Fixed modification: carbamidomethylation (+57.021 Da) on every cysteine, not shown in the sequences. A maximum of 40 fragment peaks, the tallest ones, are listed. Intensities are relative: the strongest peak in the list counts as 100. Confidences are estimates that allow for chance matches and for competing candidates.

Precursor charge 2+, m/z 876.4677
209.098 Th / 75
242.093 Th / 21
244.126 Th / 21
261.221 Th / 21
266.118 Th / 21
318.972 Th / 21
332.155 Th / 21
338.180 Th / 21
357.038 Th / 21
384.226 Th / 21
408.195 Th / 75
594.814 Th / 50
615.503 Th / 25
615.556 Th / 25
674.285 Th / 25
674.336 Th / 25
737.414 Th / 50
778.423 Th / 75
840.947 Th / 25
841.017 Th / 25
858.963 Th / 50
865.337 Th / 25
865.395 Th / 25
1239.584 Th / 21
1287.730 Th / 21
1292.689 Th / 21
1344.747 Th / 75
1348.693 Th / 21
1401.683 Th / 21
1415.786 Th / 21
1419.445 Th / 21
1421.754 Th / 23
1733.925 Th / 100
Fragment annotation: 674.34 [y6+]; 1287.73 [y12+]; 1344.75 [y13+]; 1415.79 [y14+]; 840.95 [y17++]; 408.20 [b5+]; 778.42 [b9+]; 1292.69 [b14+]; 1421.75 [b15+]
Proposed peptide: AHGAAGTIVATKVDEPSK, probability 90%
Molecular formula: C75H126N22O26; Calculated monoisotopic mass: 1750.9214 Da; Mass error: -0.3 ppm; Explained intensity: 33%; Bond coverage: 8 of 17; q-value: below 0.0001; Residues whose order the peaks leave open: H2-A4, T7-V9, A10-K12, V13-D14, P16-K18

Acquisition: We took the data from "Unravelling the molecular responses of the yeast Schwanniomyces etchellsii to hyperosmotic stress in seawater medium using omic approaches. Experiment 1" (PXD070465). Digested with trypsin. Measured on TripleTOF 6600+.